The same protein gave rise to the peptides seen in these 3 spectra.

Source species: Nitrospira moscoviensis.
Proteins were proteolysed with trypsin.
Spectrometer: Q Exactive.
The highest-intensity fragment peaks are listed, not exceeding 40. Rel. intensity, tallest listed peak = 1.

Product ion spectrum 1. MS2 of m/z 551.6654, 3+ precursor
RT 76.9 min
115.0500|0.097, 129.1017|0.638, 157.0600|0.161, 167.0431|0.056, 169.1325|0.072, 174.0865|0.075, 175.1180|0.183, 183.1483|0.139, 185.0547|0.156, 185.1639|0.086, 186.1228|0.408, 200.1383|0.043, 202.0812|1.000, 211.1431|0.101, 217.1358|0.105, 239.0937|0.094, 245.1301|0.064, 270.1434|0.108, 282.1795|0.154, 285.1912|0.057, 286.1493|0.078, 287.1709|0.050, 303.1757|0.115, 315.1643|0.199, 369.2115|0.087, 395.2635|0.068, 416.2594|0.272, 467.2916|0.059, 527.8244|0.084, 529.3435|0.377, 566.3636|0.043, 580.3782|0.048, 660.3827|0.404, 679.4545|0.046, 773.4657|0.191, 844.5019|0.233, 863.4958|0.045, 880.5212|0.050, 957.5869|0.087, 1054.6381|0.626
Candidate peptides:
* SNIVGKPLALMLLQR (prob. 99%)
Marked peaks: [(175.1180, "y1"), (303.1757, "y2"), (416.2594, "y3"), (529.3435, "y4"), (660.3827, "y5"), (773.4657, "y6"), (844.5019, "y7"), (957.5869, "y8"), (1054.6381, "y9"), (527.8244, "y9++"), (202.0812, "b2"), (315.1643, "b3"), (880.5212, "b9"), (286.1493, "y2-NH3"), (185.0547, "b2-NH3"), (863.4958, "b9-NH3"), (174.0865, "a2"), (287.1709, "a3"), (183.1483, "PL-CO internal"), (186.1228, "GK internal"), (211.1431, "PL internal"), (217.1358, "LM-CO internal"), (245.1301, "LM internal"), (282.1795, "PLA internal"), (285.1912, "VGK internal"), (395.2635, "PLAL internal")]

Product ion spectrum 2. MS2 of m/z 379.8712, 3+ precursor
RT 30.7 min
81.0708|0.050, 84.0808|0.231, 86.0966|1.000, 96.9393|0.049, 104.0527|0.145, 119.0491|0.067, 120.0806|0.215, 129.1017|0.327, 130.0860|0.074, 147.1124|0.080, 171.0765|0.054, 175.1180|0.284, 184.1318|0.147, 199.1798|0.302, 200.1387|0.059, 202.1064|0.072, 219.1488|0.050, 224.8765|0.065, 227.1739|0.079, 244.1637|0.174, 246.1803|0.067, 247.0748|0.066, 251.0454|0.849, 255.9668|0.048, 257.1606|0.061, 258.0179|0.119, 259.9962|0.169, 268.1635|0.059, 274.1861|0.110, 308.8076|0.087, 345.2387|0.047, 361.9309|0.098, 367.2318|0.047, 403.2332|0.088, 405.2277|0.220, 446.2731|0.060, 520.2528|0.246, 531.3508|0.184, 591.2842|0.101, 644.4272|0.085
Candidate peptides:
* AKFVTADMVR (prob. 99%)
Marked peaks: [(175.1180, "y1"), (274.1861, "y2"), (405.2277, "y3"), (520.2528, "y4"), (591.2842, "y5"), (200.1387, "b2"), (446.2731, "b4"), (257.1606, "y2-NH3"), (84.0808, "immonium K-NH3"), (104.0527, "immonium M"), (120.0806, "immonium F")]

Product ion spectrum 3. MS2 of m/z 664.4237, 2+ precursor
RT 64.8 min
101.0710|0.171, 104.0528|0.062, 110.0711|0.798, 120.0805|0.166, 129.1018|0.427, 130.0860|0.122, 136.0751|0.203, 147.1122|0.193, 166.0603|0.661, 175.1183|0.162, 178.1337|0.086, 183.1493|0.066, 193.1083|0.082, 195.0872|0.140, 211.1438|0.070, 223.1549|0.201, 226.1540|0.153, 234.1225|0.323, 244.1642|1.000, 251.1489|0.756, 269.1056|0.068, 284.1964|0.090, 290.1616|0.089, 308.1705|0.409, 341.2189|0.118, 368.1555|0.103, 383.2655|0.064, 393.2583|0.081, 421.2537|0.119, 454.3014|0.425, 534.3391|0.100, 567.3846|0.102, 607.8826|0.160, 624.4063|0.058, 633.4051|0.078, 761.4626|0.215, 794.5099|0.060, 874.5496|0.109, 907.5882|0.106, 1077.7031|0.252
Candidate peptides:
* IHGILVQLPLPK (prob. 99%)
Marked peaks: [(147.1122, "y1"), (244.1642, "y2"), (454.3014, "y4"), (567.3846, "y5"), (794.5099, "y7"), (907.5882, "y8"), (1077.7031, "y10"), (607.8826, "y11++"), (251.1489, "b2"), (308.1705, "b3"), (421.2537, "b4"), (534.3391, "b5"), (633.4051, "b6"), (761.4626, "b7"), (874.5496, "b8"), (129.1018, "y1-H2O"), (130.0860, "y1-NH3"), (226.1540, "y2-H2O"), (290.1616, "b3-H2O"), (223.1549, "a2"), (393.2583, "a4"), (183.1493, "LP-CO internal"), (195.0872, "HG internal"), (211.1438, "LP internal"), (284.1964, "GIL internal"), (341.2189, "LVQ internal"), (383.2655, "GILV internal"), (101.0710, "immonium Q"), (110.0711, "immonium H")]

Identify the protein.
Bifunctional protein FolD (folD, A0A0K2G8C4).

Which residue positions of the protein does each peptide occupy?
IHGILVQLPLPK (92-103), SNIVGKPLALMLLQR (168-182), AKFVTADMVR (213-222).

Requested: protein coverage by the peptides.
13%, that is 37 of 286 residues.